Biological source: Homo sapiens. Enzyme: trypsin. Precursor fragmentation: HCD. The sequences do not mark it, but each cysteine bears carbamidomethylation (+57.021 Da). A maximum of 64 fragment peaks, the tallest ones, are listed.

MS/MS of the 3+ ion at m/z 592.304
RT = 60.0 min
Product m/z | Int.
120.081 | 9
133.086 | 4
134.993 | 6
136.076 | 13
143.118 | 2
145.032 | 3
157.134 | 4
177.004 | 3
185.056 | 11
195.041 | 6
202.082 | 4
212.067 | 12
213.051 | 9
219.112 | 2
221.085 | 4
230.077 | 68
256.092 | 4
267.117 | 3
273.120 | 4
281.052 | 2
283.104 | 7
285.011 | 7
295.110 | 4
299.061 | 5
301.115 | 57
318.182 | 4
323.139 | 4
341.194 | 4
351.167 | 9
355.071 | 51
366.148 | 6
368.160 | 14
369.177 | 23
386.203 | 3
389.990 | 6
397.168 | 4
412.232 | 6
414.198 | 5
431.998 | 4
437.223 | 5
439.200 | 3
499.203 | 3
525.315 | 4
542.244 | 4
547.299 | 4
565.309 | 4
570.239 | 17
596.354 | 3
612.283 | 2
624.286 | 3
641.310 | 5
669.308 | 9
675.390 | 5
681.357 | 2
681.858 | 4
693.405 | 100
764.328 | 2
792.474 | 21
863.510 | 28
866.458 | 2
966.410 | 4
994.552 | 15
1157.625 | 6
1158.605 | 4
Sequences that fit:
  DNAIGFYMAVPALAGHK (0.99)
Intensity explained: 65% | Source protein: Epidermal growth factor-like protein 6 (EGFL6, Q8IUX8) | Protein positions: 427-443 | Order not shown by the fragments: D1-N2, G5-F6, G15-K17
What each peak is: 120.081 Imm-F, 136.076 Imm-Y, 202.082 a2, 212.067 b2-H2O, 213.051 b2-NH3, 230.077 b2, 267.117 internal YM-CO, 273.120 a3, 283.104 b3-H2O, 295.110 internal YM, 301.115 b3, 318.182 internal IGF, 341.194 y3, 366.148 internal YMA, 368.160 internal GFY, 386.203 a4, 397.168 b4-NH3, 412.232 y4, 414.198 b4, 499.203 internal GFYM, 525.315 y5, 547.299 internal PALAGH, 596.354 y6, 681.357 y13++, 693.405 y7, 764.328 b7-NH3, 792.474 y8, 863.510 y9, 966.410 b9-NH3, 994.552 y10, 1157.625 y11